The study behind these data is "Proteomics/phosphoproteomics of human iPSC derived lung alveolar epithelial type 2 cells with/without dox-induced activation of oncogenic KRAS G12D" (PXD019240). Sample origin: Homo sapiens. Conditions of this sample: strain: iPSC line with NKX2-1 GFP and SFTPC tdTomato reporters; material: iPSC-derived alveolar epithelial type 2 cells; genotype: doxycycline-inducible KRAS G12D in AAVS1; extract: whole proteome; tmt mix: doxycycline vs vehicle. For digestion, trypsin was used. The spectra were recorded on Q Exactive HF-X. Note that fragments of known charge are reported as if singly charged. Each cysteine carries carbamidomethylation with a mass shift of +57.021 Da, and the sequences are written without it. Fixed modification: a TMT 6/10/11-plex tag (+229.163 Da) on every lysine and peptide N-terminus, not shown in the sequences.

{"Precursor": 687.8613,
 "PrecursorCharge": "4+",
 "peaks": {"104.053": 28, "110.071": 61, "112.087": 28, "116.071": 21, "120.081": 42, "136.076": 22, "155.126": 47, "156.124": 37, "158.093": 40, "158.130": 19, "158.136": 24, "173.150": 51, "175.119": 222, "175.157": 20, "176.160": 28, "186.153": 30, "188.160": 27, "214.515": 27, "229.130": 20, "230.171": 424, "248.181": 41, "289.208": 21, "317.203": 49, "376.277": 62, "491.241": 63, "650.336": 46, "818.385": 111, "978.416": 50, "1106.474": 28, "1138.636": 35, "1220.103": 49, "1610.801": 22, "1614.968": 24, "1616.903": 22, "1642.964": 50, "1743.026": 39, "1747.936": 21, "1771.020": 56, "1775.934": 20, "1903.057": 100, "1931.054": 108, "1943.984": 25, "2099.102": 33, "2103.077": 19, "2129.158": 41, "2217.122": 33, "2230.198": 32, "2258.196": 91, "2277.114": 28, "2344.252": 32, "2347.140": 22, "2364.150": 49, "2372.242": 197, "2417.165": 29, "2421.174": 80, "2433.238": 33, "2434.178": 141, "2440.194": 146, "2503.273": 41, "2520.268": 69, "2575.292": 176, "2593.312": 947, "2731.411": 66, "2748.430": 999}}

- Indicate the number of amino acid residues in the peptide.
  The peptide is 17 residues long.

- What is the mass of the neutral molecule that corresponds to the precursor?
  First m/z − 1.00728, then × 4: 2747.416 Da.

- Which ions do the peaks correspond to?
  [(175.119, "y1"), (491.241, "y4"), (818.385, "y7"), (978.416, "y8"), (1106.474, "y9"), (1610.801, "y11"), (2099.102, "y13"), (317.203, "b1"), (650.336, "b4"), (1138.636, "b6"), (1642.964, "b8"), (1771.020, "b9"), (1931.054, "b10"), (2129.158, "b12"), (2258.196, "b13"), (2372.242, "b14"), (2503.273, "b15"), (158.093, "y1-NH3"), (229.130, "y2-NH3"), (289.208, "a1"), (1614.968, "a8"), (1743.026, "a9"), (1903.057, "a10"), (2230.198, "a13"), (2344.252, "a14"), (2748.430, "prec"), (104.053, "Imm-M"), (112.087, "Imm-R-NH3"), (120.081, "Imm-F"), (230.171, "tag ion")]

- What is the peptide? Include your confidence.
  SFGEMKFKQCPTENMAR - confident, 99%

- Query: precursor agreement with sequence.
  The expected m/z is 687.8614, making the error -0.2 ppm.

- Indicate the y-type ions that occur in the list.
  y1, y4, y7, y8, y9, y11 and y13.